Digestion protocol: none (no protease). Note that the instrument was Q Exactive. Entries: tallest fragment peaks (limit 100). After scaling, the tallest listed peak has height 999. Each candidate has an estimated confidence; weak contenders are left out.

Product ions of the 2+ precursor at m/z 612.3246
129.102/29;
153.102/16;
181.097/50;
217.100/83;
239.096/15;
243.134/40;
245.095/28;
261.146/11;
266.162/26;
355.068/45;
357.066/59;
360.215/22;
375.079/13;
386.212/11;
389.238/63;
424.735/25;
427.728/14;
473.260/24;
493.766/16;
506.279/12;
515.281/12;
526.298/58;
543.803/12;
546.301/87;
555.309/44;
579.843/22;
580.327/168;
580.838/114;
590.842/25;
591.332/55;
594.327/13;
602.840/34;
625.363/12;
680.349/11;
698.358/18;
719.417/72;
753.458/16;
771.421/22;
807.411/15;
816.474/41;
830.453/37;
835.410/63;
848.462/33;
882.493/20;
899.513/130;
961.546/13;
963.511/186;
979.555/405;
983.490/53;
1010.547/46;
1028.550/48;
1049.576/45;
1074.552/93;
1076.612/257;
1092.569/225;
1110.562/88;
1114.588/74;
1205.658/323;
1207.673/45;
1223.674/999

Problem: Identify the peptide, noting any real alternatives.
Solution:
1. M(+15.99)PPEKVHKEL (confidence 99%)

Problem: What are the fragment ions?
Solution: b2-CH4SO 181.097, a2 217.100, y2-H2O 243.134, b2 245.095, y2 261.146, y3 389.238, b8-H2O++ 473.260, y4 526.298, parent-CH4SO++ 580.327, y5 625.363, b6-H2O 680.349, b6 698.358, PEKVHK internal 719.417, y6 753.458, b7 835.410, y7 882.493, b8-CH4SO 899.513, y8-H2O 961.546, b8 963.511, y8 979.555, b9-CH4SO 1028.550, b9-H2O 1074.552, y9 1076.612, b9 1092.569

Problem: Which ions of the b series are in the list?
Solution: b2, b6, b7, b8 and b9.

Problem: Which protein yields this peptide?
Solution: MKI67 FHA domain-interacting nucleolar phosphoprotein (NIFK, Q9BYG3), residues 121 to 130.

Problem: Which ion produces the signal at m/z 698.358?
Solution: mz=698.358; ion=b6; description=the first 6 residues (MPPEKV), charge 1+